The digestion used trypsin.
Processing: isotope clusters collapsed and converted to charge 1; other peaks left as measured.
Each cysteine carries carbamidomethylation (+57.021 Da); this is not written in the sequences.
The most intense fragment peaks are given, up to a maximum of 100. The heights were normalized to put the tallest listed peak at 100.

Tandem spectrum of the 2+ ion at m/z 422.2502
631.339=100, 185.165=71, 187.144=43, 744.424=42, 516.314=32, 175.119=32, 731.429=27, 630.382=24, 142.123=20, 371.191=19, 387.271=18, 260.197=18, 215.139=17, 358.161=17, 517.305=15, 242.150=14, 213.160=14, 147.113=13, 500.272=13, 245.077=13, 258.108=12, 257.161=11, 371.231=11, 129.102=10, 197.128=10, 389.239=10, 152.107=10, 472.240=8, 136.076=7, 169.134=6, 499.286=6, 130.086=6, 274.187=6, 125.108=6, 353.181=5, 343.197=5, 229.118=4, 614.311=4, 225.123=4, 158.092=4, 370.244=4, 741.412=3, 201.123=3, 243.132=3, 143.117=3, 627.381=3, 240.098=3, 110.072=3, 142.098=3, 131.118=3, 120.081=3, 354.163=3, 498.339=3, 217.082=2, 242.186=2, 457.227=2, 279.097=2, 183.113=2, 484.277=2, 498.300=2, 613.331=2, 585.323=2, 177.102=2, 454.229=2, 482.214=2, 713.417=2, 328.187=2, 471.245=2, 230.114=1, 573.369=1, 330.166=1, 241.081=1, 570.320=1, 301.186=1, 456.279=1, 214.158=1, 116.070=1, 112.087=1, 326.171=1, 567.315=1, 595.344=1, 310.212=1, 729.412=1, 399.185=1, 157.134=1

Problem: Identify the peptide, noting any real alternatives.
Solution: VLDELVR - probable, 85%; VIDEIVR - unlikely, 15%
The sequence fits with Ile and with Leu.

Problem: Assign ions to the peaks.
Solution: 175.119 [y1 +R], 274.187 [y2 +V], 387.271 [y3 +L], 516.314 [y4 +E], 631.339 [y5 +D], 744.424 [y6 +L], 213.160 [b2 +VL], 328.187 [b3 +D], 457.227 [b4 +E], 158.092 [y1-NH3], 257.161 [y2-NH3], 370.244 [y3-NH3], 498.300 [y4-H2O], 499.286 [y4-NH3], 613.331 [y5-H2O], 614.311 [y5-NH3], 185.165 [a2], 201.123 [int. LD-CO], 215.139 [int. EL-CO], 217.082 [int. DE-CO], 225.123 [int. EL-H2O], 229.118 [int. LD], 243.132 [int. EL], 245.077 [int. DE], 358.161 [int. LDE], 471.245 [int. LDEL], 112.087 [imm R-NH3]

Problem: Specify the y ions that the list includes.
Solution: y1, y2, y3, y4, y5 and y6.

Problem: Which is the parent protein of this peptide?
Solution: Ribosome maturation protein SBDS (LOC118266753, A0A2H1W1J2, Spodoptera frugiperda), residues 221 to 227; number of other genes with the same peptide: 1.

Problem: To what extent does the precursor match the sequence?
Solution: The calculated value is m/z 422.2504, and the resulting error is -0.4 ppm.